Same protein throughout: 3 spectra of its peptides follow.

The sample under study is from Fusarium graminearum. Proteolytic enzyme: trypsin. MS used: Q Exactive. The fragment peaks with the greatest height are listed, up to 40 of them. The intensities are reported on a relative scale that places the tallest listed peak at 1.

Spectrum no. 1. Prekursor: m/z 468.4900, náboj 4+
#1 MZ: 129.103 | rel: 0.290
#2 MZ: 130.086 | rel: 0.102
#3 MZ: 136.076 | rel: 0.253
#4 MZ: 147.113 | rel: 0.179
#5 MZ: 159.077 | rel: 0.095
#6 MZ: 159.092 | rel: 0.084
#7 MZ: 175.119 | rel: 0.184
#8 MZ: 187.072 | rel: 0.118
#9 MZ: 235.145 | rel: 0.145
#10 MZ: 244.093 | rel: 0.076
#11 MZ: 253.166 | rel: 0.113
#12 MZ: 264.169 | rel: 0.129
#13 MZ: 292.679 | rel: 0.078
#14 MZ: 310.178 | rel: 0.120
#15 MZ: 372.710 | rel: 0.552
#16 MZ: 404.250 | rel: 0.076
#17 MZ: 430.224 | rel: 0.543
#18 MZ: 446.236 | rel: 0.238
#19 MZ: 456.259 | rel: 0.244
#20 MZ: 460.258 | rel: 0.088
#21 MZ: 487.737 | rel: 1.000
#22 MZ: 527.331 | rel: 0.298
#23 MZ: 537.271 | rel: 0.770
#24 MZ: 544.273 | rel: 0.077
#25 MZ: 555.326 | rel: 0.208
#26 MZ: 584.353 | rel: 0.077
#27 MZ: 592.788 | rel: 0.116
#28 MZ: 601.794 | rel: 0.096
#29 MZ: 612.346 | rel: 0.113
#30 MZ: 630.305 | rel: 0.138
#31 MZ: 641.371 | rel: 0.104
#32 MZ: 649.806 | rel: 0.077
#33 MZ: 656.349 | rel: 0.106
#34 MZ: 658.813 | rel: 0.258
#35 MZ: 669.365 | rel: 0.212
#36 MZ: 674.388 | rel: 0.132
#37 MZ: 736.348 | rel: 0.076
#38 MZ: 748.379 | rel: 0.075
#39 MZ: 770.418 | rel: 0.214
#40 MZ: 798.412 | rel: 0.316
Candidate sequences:
- IREGVGGEVDDAARPSSR, 0.99
Peak annotations:
159.077	EG-CO internal
175.119	y1
187.072	EG internal
244.093	GGE internal
253.166	b2-NH3
372.710	y7++
430.224	y8++
446.236	y4
456.259	b4
487.737	y9++
527.331	a5
537.271	y10++
555.326	b5
584.353	a6
592.788	y11-H2O++
601.794	y11++
612.346	b6
630.305	y12++
641.371	a7
649.806	y13-H2O++
656.349	y6-NH3
658.813	y13++
669.365	b7
770.418	a8
798.412	b8

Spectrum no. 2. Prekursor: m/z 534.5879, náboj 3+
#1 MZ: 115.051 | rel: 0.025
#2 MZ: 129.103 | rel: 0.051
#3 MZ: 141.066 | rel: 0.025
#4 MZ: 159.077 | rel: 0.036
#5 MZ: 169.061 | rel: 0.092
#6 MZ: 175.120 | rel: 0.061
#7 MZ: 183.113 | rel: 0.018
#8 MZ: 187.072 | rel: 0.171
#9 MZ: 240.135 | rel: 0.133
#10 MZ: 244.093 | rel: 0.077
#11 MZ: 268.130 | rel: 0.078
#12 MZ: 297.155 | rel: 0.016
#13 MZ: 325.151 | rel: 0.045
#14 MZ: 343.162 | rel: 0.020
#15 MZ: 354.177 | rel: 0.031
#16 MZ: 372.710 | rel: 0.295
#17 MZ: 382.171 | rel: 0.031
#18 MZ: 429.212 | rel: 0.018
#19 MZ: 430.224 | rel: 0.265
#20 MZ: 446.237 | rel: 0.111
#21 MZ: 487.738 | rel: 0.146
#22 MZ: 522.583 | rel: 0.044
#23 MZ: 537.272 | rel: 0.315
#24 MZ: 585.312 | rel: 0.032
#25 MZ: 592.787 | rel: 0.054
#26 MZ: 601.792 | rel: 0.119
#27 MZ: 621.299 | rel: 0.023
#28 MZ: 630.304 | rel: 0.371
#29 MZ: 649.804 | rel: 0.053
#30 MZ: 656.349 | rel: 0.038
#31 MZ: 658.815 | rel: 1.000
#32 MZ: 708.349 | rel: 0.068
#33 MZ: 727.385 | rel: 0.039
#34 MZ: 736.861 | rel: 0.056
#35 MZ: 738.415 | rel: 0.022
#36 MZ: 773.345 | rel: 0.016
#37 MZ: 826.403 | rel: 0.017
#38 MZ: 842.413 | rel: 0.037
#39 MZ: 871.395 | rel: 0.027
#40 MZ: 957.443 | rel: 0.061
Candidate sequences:
- EGVGGEVDDAARPSSR, 0.99
Peak annotations:
115.051	GG internal
159.077	a2
169.061	b2-H2O
175.120	y1
187.072	b2
244.093	GGE internal
268.130	b3-H2O
325.151	b4-H2O
343.162	b4
372.710	y7++
382.171	b5-H2O
429.212	y4-NH3
430.224	y8++
446.237	y4
487.738	y9++
537.272	y10++
585.312	y5-NH3
592.787	y11-H2O++
601.792	y11++
621.299	y12-H2O++
630.304	y12++
649.804	y13-H2O++
656.349	y6-NH3
658.815	y13++
708.349	y14++
727.385	y7-NH3
736.861	y15++
842.413	y8-NH3
957.443	y9-NH3

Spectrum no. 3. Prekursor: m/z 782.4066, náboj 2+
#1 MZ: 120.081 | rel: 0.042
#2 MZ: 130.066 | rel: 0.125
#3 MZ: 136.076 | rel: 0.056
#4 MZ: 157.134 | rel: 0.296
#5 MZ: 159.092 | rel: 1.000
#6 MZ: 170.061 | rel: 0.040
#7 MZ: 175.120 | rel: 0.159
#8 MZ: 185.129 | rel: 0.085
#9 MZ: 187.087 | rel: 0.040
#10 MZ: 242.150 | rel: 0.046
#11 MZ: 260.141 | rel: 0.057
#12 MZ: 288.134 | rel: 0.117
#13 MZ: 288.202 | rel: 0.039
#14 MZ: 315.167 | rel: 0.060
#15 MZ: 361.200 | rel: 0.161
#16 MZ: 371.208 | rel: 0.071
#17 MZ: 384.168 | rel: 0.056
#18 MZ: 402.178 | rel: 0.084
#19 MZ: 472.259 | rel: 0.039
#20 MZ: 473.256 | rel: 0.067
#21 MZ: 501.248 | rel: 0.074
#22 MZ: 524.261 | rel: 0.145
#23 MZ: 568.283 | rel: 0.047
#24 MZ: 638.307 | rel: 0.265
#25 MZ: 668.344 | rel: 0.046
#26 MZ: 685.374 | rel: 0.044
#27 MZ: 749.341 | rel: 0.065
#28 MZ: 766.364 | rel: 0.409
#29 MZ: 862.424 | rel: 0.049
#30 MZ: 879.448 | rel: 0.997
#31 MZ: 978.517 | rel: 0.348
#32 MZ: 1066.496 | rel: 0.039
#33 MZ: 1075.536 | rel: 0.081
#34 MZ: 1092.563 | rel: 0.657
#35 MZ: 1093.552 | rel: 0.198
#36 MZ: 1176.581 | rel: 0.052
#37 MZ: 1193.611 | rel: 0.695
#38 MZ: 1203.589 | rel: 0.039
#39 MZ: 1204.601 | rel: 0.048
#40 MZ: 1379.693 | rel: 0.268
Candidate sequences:
- AIWTNVLQNYWR, 0.99
Peak annotations:
136.076	Y immonium
157.134	a2
159.092	W immonium
175.120	y1
185.129	b2
242.150	LQ internal
260.141	WT-CO internal
288.134	WT internal
315.167	TNV internal
361.200	y2
371.208	b3
384.168	WTN-H2O internal
402.178	WTN internal
472.259	b4
501.248	WTNV internal
524.261	y3
568.283	b5-H2O
638.307	y4
668.344	b6-NH3
685.374	b6
749.341	y5-NH3
766.364	y5
862.424	y6-NH3
879.448	y6
978.517	y7
1075.536	y8-NH3
1092.563	y8
1176.581	y9-NH3
1193.611	y9
1379.693	y10

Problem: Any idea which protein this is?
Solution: Survival protein SurE-like phosphatase/nucleotidase domain-containing protein (FUG_LOCUS187968, A0A4E9E782, Gibberella zeae).

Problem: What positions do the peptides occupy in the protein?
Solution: AIWTNVLQNYWR (631-642), IREGVGGEVDDAARPSSR (664-681), EGVGGEVDDAARPSSR (666-681).

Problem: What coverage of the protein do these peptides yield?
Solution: Out of 1179 residues, 30; that is 3%.